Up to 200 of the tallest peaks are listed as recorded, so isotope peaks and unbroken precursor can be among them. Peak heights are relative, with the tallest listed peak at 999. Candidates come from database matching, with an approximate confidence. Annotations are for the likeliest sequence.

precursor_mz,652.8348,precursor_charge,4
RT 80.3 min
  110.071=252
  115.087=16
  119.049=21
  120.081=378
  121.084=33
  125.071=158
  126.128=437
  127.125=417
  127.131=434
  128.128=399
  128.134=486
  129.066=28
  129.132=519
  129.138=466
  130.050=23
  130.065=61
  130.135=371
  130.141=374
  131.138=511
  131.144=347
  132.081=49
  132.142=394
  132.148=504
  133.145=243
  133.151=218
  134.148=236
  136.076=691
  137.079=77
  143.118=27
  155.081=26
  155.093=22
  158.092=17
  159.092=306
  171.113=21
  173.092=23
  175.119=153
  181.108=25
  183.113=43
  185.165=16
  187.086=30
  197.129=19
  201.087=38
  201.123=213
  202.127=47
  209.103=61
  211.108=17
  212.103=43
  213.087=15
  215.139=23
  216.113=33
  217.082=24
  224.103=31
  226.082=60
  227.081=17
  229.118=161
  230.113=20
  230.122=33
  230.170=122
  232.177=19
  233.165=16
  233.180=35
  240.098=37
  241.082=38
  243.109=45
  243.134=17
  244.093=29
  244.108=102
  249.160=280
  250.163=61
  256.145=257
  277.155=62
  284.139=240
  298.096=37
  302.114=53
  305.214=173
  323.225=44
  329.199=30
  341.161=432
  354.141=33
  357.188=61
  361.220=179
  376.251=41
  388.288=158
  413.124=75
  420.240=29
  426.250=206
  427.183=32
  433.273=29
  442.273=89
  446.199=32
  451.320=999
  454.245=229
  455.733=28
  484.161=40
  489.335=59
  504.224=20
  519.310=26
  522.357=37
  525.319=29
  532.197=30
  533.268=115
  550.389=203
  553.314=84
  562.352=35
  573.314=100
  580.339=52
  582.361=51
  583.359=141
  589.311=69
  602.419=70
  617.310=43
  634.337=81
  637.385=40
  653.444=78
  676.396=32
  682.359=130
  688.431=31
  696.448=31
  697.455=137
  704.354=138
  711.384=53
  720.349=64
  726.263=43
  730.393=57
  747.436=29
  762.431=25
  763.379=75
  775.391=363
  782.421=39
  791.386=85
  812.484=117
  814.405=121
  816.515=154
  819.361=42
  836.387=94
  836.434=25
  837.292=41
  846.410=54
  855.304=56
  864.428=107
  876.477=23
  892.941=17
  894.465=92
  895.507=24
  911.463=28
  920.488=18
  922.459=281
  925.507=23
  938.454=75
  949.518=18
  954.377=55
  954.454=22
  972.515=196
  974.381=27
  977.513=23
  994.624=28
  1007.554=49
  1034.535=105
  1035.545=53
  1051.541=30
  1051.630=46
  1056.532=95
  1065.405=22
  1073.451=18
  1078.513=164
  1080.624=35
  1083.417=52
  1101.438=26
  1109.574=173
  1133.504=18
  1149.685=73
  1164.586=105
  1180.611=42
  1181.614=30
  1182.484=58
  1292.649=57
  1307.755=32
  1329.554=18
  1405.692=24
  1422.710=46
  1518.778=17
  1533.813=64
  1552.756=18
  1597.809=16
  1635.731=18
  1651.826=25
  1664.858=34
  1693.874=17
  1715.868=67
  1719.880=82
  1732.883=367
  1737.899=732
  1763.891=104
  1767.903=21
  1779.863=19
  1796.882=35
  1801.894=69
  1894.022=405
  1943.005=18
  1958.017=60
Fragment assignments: 451.320 = y1+, 550.389 = y2+, 697.455 = y3+, 812.484 = y4+, 972.515 = y5+, 1109.574 = y6+, 1180.611 = y7+, 1422.710 = y9+, 1779.863 = y12+, 277.155 = b2+, 617.310 = b5+, 730.393 = b6+, 1405.692 = y9-NH3+, 249.160 = a2+, 589.311 = a5+, 341.161 = int(PWG), 413.124 = int(HC[+57.0215]D), 454.245 = int(PWGI), 484.161 = int(AHC[+57.0215]D), 504.224 = int(YPWG), 553.314 = int(PWGIV), 682.359 = int(PWGIVE), 110.071 = immonium H, 120.081 = immonium F, 136.076 = immonium Y, 159.092 = immonium W, 305.214 = whole tag, 126.128 = reporter ion, 127.125 = reporter ion, 127.131 = reporter ion, 128.128 = reporter ion, 128.134 = reporter ion, 129.132 = reporter ion, 129.138 = reporter ion, 130.135 = reporter ion, 130.141 = reporter ion, 131.138 = reporter ion, 131.144 = reporter ion, 132.142 = reporter ion, 132.148 = reporter ion, 133.145 = reporter ion, 133.151 = reporter ion, 134.148 = reporter ion, 121.084 = immonium F isotope, 137.079 = immonium Y isotope, 250.163 = a2+ isotope, 1181.614 = y7+ isotope
Assignment: LYPWGIVEVENQAHC[+57.0215]DFVK[+304.2071] (0.99)
Modified residues: carbamidomethylation on C15 and a TMTpro tag on K19
Formula: C114[13C]7H179N27[15N]2O33S
Theoretical neutral mass: 2607.3116 Da
Matched intensity: 54%
Cleavages seen: 12 of 18
Residues whose order the peaks leave open: L1-Y2, P3-G5, E8-E10, N11-Q12

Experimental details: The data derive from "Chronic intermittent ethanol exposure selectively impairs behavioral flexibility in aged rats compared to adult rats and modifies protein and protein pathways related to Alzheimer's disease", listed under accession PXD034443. The sample was taken from Rattus norvegicus. Sample details: material: hippocampus; time: young adult (8 weeks old at start); tmt mix: ethanol gavage and water gavage rats; fraction: 23. Protein digestion was performed with trypsin. Acquisition was done on Q Exactive HF.